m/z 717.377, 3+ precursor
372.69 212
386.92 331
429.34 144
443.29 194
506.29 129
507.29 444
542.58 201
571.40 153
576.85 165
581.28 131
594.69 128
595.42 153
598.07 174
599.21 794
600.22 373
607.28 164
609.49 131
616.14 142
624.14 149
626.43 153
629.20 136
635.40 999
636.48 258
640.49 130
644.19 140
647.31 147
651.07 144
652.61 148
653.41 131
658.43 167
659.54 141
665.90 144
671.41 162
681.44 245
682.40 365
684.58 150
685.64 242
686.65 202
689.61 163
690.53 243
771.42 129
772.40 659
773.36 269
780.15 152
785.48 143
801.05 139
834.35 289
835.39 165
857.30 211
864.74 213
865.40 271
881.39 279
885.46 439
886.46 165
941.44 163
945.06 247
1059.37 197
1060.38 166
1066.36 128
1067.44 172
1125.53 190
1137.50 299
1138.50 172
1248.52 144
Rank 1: MR(+6.02)EIVHIQAGQC(+57.02)GNQIGTK(+4.03)
P(correct): 0.98
Other contenders: nothing close
Chemical formula: C82[13C]6H146[2H]4N30O28S2
Explained intensity: 36%
Bonds covered: 7 of 18
Species: Homo sapiens
Neutral mass: 2149.109 Da
Stretches of unproven order: M1-H6, A9-G10, C12-N14, I16-K19
Identified fragments:
372.69 212 ?
386.92 331 b6++
429.34 144 ?
443.29 194 b7++
506.29 129 ?
507.29 444 b8++
542.58 201 ?
571.40 153 b10++
576.85 165 ?
581.28 131 ?
594.69 128 ?
595.42 153 ?
598.07 174 ?
599.21 794 ?
600.22 373 ?
607.28 164 ?
609.49 131 ?
616.14 142 ?
624.14 149 ?
626.43 153 b11-H2O++
629.20 136 ?
635.40 999 b11++ or b5
636.48 258 ?
640.49 130 ?
644.19 140 ?
647.31 147 y6-NH3
651.07 144 ?
652.61 148 ?
653.41 131 ?
658.43 167 ?
659.54 141 ?
665.90 144 ?
671.41 162 ?
681.44 245 ?
682.40 365 ?
684.58 150 ?
685.64 242 ?
686.65 202 ?
689.61 163 ?
690.53 243 ?
771.42 129 ?
772.40 659 b6
773.36 269 b6 isotope
780.15 152 ?
785.48 143 ?
801.05 139 b14++
834.35 289 ?
835.39 165 ?
857.30 211 ?
864.74 213 ?
865.40 271 b15++
881.39 279 y8
885.46 439 b7
886.46 165 b7 isotope
941.44 163 ?
945.06 247 ?
1059.37 197 ?
1060.38 166 ?
1066.36 128 ?
1067.44 172 ?
1125.53 190 ?
1137.50 299 y11
1138.50 172 y11 isotope
1248.52 144 ?

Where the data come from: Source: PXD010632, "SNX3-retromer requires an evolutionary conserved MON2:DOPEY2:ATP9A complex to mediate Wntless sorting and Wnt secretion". The specimen is from Homo sapiens. Recorded for this sample: strain: RPE-1; material: cell lysate; extract: GFP nanotrap immunoprecipitation; silac channels: GFP (light), GFP-SNX3 (medium), GFP-SNX12 (heavy). Proteolysis was carried out with trypsin. Run on LTQ Orbitrap Velos, fragmented with CID. MS2 resolution: low (0.5 m/z tolerance).